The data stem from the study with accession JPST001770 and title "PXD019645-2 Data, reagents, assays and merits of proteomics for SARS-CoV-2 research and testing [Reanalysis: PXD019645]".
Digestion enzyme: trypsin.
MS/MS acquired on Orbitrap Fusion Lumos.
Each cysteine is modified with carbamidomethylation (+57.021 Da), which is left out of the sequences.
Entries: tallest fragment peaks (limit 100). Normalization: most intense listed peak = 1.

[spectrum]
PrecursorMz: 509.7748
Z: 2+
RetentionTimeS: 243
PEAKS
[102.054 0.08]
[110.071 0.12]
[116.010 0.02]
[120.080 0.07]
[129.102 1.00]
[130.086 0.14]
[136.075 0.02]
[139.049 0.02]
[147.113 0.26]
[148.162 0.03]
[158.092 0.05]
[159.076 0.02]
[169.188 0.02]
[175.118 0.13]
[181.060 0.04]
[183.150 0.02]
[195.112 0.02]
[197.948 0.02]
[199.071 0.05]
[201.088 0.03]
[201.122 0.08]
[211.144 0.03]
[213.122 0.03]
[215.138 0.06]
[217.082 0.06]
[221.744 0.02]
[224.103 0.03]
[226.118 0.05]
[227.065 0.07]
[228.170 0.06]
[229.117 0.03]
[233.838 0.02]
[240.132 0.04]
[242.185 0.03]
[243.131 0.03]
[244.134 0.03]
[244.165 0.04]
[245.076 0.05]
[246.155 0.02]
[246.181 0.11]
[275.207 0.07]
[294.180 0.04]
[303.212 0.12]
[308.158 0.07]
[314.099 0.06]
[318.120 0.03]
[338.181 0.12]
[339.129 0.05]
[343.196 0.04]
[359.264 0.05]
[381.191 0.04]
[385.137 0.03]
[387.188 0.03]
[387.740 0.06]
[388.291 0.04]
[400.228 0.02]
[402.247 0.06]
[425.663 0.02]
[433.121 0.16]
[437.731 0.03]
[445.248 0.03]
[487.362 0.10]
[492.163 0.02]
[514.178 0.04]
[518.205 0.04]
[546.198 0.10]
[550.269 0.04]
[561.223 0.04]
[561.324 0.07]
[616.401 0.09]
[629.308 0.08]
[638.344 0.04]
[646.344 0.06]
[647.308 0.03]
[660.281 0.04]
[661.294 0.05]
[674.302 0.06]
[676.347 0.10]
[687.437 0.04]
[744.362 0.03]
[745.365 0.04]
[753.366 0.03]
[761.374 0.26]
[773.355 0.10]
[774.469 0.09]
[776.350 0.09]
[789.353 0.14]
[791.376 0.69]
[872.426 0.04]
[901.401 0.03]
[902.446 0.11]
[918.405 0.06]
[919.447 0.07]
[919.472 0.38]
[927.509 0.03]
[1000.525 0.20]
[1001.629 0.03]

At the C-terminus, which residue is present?
K = lysine.

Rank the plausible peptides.
VKDDSDIVK
Certainty: near certain, 99%
Competing matches: nothing close

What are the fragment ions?
129.102 (y1-H2O) | 791.376 (y7) | 919.472 (y8) | 147.113 (y1) | 433.121 (int DDSD) | 130.086 (y1-NH3) | 902.446 (y8-NH3) | 246.181 (y2) | 676.347 (y6) | 561.324 (y5) | 228.170 (b2) | 359.264 (y3) | 872.426 (b8) | 660.281 (b6) | 343.196 (b3) | 211.144 (b2-NH3) | 387.188 (b7(2+))

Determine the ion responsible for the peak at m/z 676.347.
For m/z 676.347, the assignment is y6: the last 6 residues (DSDIVK), charge 1+.

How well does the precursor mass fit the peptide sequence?
m/z (calc) = 509.7744; error = +0.8 ppm.